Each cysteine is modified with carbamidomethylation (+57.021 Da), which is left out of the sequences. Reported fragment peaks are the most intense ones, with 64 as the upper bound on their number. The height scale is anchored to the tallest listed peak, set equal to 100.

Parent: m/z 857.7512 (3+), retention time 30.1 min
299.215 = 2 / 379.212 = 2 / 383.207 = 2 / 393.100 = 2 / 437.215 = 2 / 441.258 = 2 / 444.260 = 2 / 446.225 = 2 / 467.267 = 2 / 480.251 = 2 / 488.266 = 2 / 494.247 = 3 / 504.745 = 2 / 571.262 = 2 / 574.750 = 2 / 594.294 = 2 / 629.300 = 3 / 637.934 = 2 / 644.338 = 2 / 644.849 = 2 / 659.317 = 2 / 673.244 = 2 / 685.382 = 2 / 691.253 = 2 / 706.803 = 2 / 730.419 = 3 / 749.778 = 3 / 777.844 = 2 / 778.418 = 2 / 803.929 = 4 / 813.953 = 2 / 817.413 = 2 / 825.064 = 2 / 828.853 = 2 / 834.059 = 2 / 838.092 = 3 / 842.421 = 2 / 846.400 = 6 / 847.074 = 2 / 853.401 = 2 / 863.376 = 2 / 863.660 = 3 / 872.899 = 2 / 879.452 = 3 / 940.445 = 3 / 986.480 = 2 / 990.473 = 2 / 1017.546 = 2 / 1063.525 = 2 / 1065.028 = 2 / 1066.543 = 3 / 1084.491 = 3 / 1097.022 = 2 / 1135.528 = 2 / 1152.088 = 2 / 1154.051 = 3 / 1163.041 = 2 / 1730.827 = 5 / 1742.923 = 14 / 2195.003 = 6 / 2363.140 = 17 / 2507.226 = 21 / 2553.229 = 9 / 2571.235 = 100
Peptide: AHGLTNVEM[Oxidation]DAEGNVMGVRPGTATK, probability 90%
Molecular formula: C105H175N33O38S2; Calculated mass: 2570.2217 Da; Share of listed intensity explained: 48%; Protein match: Aminoacyl-histidine dipeptidase (CCNA_03127, A0A0H3CE08); Protein's organism: Caulobacter vibrioides
Identified fragments:
299.215 = 2 none / 379.212 = 2 b4 / 383.207 = 2 none / 393.100 = 2 none / 437.215 = 2 none / 441.258 = 2 none / 444.260 = 2 none / 446.225 = 2 none / 467.267 = 2 none / 480.251 = 2 b5 / 488.266 = 2 none / 494.247 = 3 none / 504.745 = 2 none / 571.262 = 2 none / 574.750 = 2 none / 594.294 = 2 b6 / 629.300 = 3 none / 637.934 = 2 none / 644.338 = 2 y13++ / 644.849 = 2 none / 659.317 = 2 none / 673.244 = 2 none / 685.382 = 2 none / 691.253 = 2 none / 706.803 = 2 none / 730.419 = 3 y7 / 749.778 = 3 none / 777.844 = 2 b15++ / 778.418 = 2 none / 803.929 = 4 none / 813.953 = 2 none / 817.413 = 2 none / 825.064 = 2 none / 828.853 = 2 none / 834.059 = 2 none / 838.092 = 3 none / 842.421 = 2 none / 846.400 = 6 none / 847.074 = 2 none / 853.401 = 2 none / 863.376 = 2 b17-NH3++ / 863.660 = 3 none / 872.899 = 2 none / 879.452 = 3 none / 940.445 = 3 none / 986.480 = 2 none / 990.473 = 2 b19-H2O++ / 1017.546 = 2 y10 / 1063.525 = 2 none / 1065.028 = 2 none / 1066.543 = 3 none / 1084.491 = 3 b10 / 1097.022 = 2 y21++ / 1135.528 = 2 none / 1152.088 = 2 none / 1154.051 = 3 b23-NH3++ / 1163.041 = 2 none / 1730.827 = 5 none / 1742.923 = 14 none / 2195.003 = 6 none / 2363.140 = 17 y23 / 2507.226 = 21 none / 2553.229 = 9 none / 2571.235 = 100 parent

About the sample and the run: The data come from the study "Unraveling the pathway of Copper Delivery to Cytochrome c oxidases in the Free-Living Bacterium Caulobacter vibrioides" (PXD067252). The sample under study is from Caulobacter vibrioides NA1000. Protein digestion was performed with trypsin. Tandem mass spectra were obtained on timsTOF Pro.